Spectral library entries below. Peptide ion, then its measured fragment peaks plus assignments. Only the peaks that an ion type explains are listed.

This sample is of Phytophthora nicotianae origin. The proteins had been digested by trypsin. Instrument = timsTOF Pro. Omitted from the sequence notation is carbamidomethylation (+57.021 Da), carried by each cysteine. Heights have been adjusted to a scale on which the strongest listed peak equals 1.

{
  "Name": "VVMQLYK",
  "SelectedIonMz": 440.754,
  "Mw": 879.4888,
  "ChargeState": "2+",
  "MZ": [292.168,310.181,423.260,458.242,472.262,533.311,534.295,536.254,551.324,682.362,781.432],
  "I": [0.010,0.038,0.066,0.018,0.034,0.019,0.043,0.034,0.104,1.000,0.526],
  "label": ["y2-H2O","y2","y3","b4","int(VMQL)","y4-H2O","y4-NH3","int(MQLY)","y4","y5","y6"]
}
Match confidence: firm, 99%

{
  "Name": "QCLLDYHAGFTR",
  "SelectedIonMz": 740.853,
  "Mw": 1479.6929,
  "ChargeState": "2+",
  "MZ": [385.161,402.183,480.263,497.262,515.263,551.293,613.271,630.297,676.824,677.326,688.357,731.852,851.420,913.388,966.445,1079.524,1192.607,1480.710],
  "I": [0.010,0.030,0.014,0.015,0.010,0.039,0.018,0.013,0.013,0.020,0.054,0.125,0.091,0.029,0.065,0.076,0.031,1.000],
  "label": ["b3-NH3","b3","y4","b4-H2O","b4","y5","b5-NH3","b5","y11++","y11++ isotope","y6","parent-H2O++","y7","b7-NH3","y8","y9","y10","parent"]
}
Match confidence: firm, 99%

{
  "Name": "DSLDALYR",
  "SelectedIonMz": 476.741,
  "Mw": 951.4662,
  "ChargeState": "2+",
  "MZ": [321.156,338.186,413.175,431.177,451.269,502.216,522.307,597.293,619.323,637.333,750.419],
  "I": [0.013,0.044,0.011,0.029,0.106,0.010,0.422,0.011,0.018,1.000,0.510],
  "label": ["y2-NH3","y2","b4-H2O","b4","y3","b5","y4","b6-H2O","y5-H2O","y5","y6"]
}
Match confidence: firm, 99%

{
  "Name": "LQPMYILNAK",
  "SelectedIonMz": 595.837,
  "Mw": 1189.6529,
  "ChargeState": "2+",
  "MZ": [242.154,445.285,505.250,558.366,721.423,732.378,835.422,852.465,949.521],
  "I": [0.015,0.020,0.024,0.043,0.124,0.023,0.051,0.079,1.000],
  "label": ["b2","y4","int(PMYI)","y5","y6","int(PMYILN)","y7-NH3","y7","y8"]
}
Match confidence: firm, 99%

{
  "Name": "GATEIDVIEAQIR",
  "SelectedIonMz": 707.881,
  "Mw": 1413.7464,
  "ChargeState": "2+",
  "MZ": [341.148,359.156,416.265,444.243,454.236,457.229,472.239,569.255,587.270,598.330,616.342,668.333,686.333,729.426,781.419,799.410,828.493,925.512,928.465,943.522,999.503,1056.606,1185.649,1286.705],
  "I": [0.099,0.129,0.022,0.091,0.037,0.018,0.087,0.031,0.075,0.015,0.284,0.050,0.161,0.587,0.025,0.035,0.276,0.012,0.016,1.000,0.013,0.325,0.089,0.014],
  "label": ["b4-H2O","b4","y3","a5","b5-H2O","int(EIDV)","b5","b6-H2O","b6","y5-H2O","y5","b7-H2O","b7","y6","b8-H2O","b8","y7","y8-H2O","b9","y8","b10","y9","y10","y11"]
}
Match confidence: firm, 99%